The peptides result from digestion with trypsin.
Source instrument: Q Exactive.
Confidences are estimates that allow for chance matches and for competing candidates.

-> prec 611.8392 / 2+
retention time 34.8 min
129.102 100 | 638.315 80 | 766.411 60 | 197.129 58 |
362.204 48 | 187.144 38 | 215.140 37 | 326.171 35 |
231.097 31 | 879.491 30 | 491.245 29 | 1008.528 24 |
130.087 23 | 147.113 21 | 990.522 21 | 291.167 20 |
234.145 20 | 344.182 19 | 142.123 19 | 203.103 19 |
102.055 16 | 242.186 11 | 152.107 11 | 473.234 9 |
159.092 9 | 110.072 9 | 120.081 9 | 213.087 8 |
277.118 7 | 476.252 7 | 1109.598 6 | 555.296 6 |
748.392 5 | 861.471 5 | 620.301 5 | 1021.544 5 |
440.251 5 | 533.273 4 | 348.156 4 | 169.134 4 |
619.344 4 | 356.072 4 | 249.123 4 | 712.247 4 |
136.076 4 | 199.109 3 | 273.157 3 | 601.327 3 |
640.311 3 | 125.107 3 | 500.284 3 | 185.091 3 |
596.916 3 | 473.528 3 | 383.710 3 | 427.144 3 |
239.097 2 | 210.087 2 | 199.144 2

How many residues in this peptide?
Number of residues: 11.

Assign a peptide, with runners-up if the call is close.
- LTELKFEAGSK, 99%

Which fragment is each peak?
102.055 imm(E), 120.081 imm(F), 129.102 y1-H2O, 130.087 y1-NH3, 147.113 y1, 187.144 a2, 197.129 b2-H2O, 203.103 int. TE-CO, 213.087 int. TE-H2O, 215.140 b2, 231.097 int. TE, 234.145 y2, 242.186 int. LK, 249.123 int. FE-CO, 273.157 y3-H2O, 277.118 int. FE, 291.167 y3, 326.171 b3-H2O, 344.182 b3, 348.156 int. FEA, 362.204 y4, 383.710 y7 2+, 440.251 y8 2+, 473.234 y5-H2O, 476.252 int. KFEA, 491.245 y5, 555.296 y10 2+, 620.301 y6-H2O, 638.315 y6, 766.411 y7, 861.471 b7, 879.491 y8, 990.522 y9-H2O

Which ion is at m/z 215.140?
m/z 215.140: b2, the first 2 residues (LT), charge 1+.

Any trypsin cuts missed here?
1 found, after K5.

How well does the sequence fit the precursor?
The mass error is +2.7 ppm, as the calculated m/z is 611.8375.